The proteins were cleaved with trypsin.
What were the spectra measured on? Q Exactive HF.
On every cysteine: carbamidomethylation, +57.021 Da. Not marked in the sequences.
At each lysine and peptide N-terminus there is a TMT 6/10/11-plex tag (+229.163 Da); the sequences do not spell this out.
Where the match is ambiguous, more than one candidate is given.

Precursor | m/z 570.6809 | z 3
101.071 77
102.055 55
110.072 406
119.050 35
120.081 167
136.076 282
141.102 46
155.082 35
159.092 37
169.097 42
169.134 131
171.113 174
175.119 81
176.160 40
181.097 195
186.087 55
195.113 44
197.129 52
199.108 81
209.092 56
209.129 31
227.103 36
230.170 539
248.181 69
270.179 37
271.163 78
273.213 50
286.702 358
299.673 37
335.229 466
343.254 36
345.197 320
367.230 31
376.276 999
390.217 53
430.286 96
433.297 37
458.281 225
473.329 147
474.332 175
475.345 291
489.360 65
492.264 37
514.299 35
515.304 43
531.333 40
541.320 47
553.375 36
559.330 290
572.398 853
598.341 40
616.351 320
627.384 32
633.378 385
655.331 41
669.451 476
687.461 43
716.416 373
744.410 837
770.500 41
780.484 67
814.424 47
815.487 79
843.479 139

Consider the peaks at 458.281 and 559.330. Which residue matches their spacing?
The interval measures 101.049 and matches threonine (T), residue mass 101.048.

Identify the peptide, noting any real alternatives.
#1 DLTGQVPTPPVK (0.99)

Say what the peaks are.
376.276	y1
475.345	y2
572.398	y3
286.702	y3++
669.451	y4
335.229	y4++
770.500	y5
345.197	b1
458.281	b2
559.330	b3
616.351	b4
744.410	b5
843.479	b6
541.320	b3-H2O
598.341	b4-H2O
430.286	a2
531.333	a3
716.416	a5
815.487	a6
169.134	internal VP-CO
171.113	internal PT-CO
181.097	internal PT-H2O
186.087	internal GQ
195.113	internal PP
197.129	internal VP
199.108	internal PT
101.071	immonium Q
230.170	intact tag

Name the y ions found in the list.
y1, y2, y3, y4 and y5.

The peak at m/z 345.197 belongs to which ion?
It is b1 at m/z 345.197: the first residue (D), charge 1+.

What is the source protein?
Microtubule-associated protein 1B (Map1b, P14873), residues 520 to 531.